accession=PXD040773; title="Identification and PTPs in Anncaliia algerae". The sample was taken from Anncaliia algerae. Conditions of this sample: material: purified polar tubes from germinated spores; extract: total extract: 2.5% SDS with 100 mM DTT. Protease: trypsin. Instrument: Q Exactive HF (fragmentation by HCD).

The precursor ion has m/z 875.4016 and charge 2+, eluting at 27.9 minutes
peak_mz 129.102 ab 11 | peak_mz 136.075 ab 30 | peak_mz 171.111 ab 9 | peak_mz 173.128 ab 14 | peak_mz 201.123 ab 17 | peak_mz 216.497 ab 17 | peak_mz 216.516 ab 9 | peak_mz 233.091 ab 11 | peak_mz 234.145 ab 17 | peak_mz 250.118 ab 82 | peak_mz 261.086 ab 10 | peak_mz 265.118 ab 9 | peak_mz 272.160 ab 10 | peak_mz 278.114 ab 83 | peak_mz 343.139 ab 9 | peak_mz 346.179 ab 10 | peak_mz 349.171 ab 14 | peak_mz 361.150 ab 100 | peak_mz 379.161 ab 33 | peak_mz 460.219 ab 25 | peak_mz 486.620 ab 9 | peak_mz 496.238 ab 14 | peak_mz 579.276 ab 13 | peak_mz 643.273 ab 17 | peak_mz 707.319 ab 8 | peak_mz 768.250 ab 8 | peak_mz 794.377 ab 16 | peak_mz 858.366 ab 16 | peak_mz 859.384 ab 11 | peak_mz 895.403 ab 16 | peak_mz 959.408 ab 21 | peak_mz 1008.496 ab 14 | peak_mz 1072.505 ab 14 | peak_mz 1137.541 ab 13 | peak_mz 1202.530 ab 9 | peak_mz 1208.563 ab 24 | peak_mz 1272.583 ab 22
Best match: NYTVAELTSQM[+15.9949]FDSK - firm, 99%
Mods: oxidation on M11
Error: -2.3 ppm
Matched intensity: 78%
Cleavages seen: 10 of 14
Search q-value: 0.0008
From protein: Tubulin beta chain (H312_01776, A0A059F0J8)
Protein's organism: Anncaliia algerae
Precursor neutral mass: 1748.789 Da
Order not fixed by the main ion series: N1-Y2, A5-E6, S9-Q10, S14-K15
Annotated peaks:
361.150  b3-H2O
278.114  b2
250.118  a2
379.161  b3
136.075  imm Y
460.219  b4-H2O
1272.583  y11
959.408  y8
643.273  y5
234.145  y2
201.123  internal-TV
858.366  y7
1008.496  y9-CH4SO
496.238  y4
1072.505  y9
173.128  internal-TV-CO
349.171  y3
579.276  y5-CH4SO
1137.541  y10-CH4SO
129.102  y1-H2O
272.160  internal-TVA
261.086  b2-NH3
265.118  internal-YT